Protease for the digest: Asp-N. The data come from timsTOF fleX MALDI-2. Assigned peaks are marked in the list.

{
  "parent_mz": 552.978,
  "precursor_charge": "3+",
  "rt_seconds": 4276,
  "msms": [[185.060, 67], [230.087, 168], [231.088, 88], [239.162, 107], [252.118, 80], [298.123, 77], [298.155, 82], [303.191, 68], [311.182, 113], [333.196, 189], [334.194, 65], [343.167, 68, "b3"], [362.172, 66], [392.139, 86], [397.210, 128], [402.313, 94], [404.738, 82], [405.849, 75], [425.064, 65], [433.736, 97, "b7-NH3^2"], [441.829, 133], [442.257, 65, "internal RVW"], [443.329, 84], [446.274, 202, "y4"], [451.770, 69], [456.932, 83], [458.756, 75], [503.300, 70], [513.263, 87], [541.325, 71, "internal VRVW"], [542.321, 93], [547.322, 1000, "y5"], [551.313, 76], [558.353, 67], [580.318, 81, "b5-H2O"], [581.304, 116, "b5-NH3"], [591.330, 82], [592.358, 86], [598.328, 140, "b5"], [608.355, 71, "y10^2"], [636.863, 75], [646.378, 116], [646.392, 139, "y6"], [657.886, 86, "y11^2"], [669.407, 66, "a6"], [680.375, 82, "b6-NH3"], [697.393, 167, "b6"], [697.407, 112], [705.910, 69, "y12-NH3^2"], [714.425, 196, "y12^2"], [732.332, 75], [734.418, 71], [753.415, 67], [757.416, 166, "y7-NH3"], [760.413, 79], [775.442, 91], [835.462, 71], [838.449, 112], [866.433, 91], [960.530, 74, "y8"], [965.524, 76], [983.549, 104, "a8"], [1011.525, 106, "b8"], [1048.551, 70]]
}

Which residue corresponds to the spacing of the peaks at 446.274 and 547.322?
That is a gap of 101.048, so it matches threonine (T) (residue mass 101.048).

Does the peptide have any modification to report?
No modifications to list.

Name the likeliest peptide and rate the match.
DNLVRVWQVTIGTR [99%]